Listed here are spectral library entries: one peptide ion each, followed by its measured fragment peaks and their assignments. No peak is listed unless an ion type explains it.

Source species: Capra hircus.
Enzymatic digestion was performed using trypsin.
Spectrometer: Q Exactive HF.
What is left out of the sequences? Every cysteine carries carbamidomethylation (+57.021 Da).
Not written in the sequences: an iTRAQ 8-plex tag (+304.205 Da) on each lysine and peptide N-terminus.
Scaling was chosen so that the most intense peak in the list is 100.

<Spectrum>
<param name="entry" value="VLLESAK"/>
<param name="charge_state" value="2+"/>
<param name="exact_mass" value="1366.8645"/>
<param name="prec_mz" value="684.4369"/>
<mzs>404.277 517.361 305.208 451.314 630.444 609.382 376.283 759.488 964.594 851.506 738.423 522.351 846.517 489.368 828.508 899.544 917.555 602.449 720.417 889.557 102.055 833.503</mzs>
<intensities>100 49 29 27 20 19 19 17 16 14 12 10 8 7 7 5 4 4 3 2 2 2</intensities>
<assignment>"b1" "b2" "cleaved tag" "y1" "b3" "y3" "a1" "b4" "y6" "y5" "y4" "y2" "b5" "a2" "b5-18" "b6-18" "b6" "a3" "y4-18" "a6" "E immonium" "y5-18"</assignment>
</Spectrum>
Confidence in the match: 0.99

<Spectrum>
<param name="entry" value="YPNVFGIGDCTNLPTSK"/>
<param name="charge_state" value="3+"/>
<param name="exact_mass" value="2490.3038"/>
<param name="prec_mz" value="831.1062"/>
<mzs>468.272 736.446 982.529 538.348 639.394 679.364 440.276 451.315 305.210 778.442 171.112 212.104 750.441 133.043 368.727 925.504 311.172 199.108 1095.621 216.097 333.086 173.057 376.128 849.529 897.513 621.385 718.446 1152.623 211.143 181.098</mzs>
<intensities>100 67 23 23 21 20 18 18 17 17 14 12 11 11 10 9 9 7 6 6 5 5 5 4 4 4 4 3 3 3</intensities>
<assignment>"b1" "y4" "b6" "y2" "y3" "b3" "a1" "y1" "cleaved tag" "b4" "GI internal" "PN internal" "a4" "C(cam) immonium" "y4^2" "b5" "PNV internal" "PT internal" "b7" "TN internal" "GDC internal" "GD internal" "CTN internal" "y5" "a5" "y3-18" "y4-18" "b8" "LP internal" "PT-18 internal"</assignment>
</Spectrum>
Confidence in the match: 0.99